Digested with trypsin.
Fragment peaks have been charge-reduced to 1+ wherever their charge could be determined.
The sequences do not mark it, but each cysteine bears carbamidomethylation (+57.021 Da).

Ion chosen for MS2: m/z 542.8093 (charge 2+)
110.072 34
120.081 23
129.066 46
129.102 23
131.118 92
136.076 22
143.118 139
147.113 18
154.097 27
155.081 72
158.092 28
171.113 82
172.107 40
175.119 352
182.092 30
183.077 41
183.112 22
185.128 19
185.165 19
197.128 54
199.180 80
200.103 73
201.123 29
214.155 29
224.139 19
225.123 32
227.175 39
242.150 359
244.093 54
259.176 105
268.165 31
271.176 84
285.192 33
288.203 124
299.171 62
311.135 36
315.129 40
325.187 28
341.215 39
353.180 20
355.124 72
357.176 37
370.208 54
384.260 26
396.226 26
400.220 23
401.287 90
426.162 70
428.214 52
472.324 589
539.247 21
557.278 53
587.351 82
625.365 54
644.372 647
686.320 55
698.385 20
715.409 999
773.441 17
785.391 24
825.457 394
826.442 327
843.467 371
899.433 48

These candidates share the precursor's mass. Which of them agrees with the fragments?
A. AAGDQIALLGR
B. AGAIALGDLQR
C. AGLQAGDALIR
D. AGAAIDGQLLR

Select C (AGLQAGDALIR). Match counts for b and y ions: 3 for A, 3 for B, 11 for C and 5 for D.

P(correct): 0.99
Identified fragments: y1 175.12, y2 288.20, y3 401.29, y4 472.32, y5 587.35, y6 644.37, y7 715.41, y8 843.47, b2 129.07, b3 242.15, b4 370.21, y1-NH3 158.09, y2-NH3 271.18, y3-NH3 384.26, y7-NH3 698.39, y8-H2O 825.46, y8-NH3 826.44, b3-H2O 224.14, b4-NH3 353.18, a3 214.16, internal GL-CO 143.12, internal GL 171.11, internal QA-CO 172.11, internal AL 185.13, internal LI-CO 199.18, internal QA 200.10, internal LI 227.18, internal AGD 244.09, internal GLQ 299.17, internal AGDA 315.13, internal GDAL 357.18